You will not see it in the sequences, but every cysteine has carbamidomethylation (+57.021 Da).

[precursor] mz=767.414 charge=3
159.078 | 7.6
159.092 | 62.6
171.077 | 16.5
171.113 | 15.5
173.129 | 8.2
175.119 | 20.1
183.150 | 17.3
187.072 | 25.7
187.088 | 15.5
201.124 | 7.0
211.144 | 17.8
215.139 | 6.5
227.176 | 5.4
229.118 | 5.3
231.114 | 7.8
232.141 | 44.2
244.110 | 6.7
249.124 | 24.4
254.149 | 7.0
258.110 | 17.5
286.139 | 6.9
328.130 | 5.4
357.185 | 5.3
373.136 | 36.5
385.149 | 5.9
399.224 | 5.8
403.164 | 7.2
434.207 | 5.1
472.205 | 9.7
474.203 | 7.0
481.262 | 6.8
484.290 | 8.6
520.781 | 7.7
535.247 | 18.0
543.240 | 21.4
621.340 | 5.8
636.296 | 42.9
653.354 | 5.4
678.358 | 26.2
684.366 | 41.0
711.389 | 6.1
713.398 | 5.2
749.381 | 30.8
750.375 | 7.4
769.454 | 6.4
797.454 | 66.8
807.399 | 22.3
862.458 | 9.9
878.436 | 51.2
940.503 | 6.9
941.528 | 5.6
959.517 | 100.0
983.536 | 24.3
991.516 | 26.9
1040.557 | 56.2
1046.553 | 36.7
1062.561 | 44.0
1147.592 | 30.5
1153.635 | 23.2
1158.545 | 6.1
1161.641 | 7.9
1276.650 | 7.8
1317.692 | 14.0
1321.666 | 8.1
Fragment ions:
  175.119 y(1) +R
  232.141 y(2) +G
  434.207 y(4) +SD
  535.247 y(5) +T
  636.296 y(6) +T
  749.381 y(7) +L
  862.458 y(8) +L
  959.517 y(9) +P
  1046.553 y(10) +S
  1147.592 y(11) +T
  1317.692 y(13) +GL
  484.290 b(4)
  684.366 b(6) +AE
  797.454 b(7) +I
  399.224 b(7)^2
  983.536 b(8) +W
  1040.557 b(9) +G
  520.781 b(9)^2
  1153.635 b(10) +L
  769.454 a(7)
  159.078 int. DA-CO
  171.113 int. GL
  183.150 int. PL-CO
  187.072 int. DA
  201.124 int. LD-CO
  211.144 int. PL
  215.139 int. LT
  227.176 int. LL
  229.118 int. LD
  244.110 int. WG
  286.139 int. TSP
  159.092 imm(W)
Interpretation: RVLDAEIWGLTSPLLTTSDGR [very high]
Formula: C101H166N28O33; Cleavages seen: 15 of 20; From protein: Tyrosine--tRNA ligase (tyrS, A1B3B3); Location: 214-234; Order not shown by the fragments: R1-D4, A5-E6, S18-D19

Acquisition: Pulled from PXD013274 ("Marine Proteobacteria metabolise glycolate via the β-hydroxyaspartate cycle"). The biological material was derived from Paracoccus denitrificans PD1222. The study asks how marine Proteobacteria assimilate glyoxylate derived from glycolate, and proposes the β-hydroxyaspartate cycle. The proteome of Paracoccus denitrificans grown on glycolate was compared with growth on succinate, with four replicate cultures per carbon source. Sample details: strain: PD1222; material: cells; time: mid-exponential phase; extract: SDS lysate, tryptic peptides (SP3). Protease for the digest: trypsin. Note that the instrument was Q Exactive.